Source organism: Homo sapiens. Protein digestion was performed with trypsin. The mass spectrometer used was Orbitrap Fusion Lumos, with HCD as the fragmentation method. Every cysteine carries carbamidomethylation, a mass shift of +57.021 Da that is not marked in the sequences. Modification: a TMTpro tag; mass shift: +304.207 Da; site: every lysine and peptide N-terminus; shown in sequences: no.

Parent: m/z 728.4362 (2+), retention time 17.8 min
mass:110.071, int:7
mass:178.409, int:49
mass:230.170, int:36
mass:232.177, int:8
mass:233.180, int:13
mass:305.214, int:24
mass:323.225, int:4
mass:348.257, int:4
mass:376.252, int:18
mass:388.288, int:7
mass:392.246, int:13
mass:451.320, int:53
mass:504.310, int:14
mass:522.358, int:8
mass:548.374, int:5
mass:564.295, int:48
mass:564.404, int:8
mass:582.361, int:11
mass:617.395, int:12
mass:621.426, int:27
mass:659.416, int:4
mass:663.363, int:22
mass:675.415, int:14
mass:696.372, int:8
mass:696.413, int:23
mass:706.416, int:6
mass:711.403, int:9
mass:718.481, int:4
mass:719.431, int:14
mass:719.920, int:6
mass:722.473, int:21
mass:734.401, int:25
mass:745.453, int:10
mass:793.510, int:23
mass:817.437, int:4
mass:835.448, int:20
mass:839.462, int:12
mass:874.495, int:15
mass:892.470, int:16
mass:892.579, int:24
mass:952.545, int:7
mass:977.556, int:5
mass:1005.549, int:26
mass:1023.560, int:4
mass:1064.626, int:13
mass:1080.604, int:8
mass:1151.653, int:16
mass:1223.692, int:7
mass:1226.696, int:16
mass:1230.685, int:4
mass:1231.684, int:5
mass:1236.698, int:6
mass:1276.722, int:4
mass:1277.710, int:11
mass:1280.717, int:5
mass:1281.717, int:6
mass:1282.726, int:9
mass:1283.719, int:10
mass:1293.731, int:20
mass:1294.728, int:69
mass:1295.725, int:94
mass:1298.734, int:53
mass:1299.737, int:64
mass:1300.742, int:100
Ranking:
1. SGDVATGLK - almost certain, 99%
Modifications: only the fixed ones; Elemental formula: C51[13C]14H112N12[15N]4O20; Monoisotopic mass: 1454.8590 Da; Bond coverage: 8 of 8; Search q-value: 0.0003; Organism: Homo sapiens; Neutral mass: 1454.858 Da; Stretches of unproven order: none
Peak labels: 305.21 = tag ion, 392.25 = b1, 451.32 = y1, 504.31 = y7^2, 564.30 = b3, 564.40 = y2, 621.43 = y3, 663.36 = b4, 719.43 = parent-18^2, 719.92 = parent-17^2, 722.47 = y4, 734.40 = b5, 793.51 = y5, 817.44 = b6-18, 835.45 = b6, 892.47 = b7, 892.58 = y6, 977.56 = a8, 1005.55 = b8, 1064.63 = y8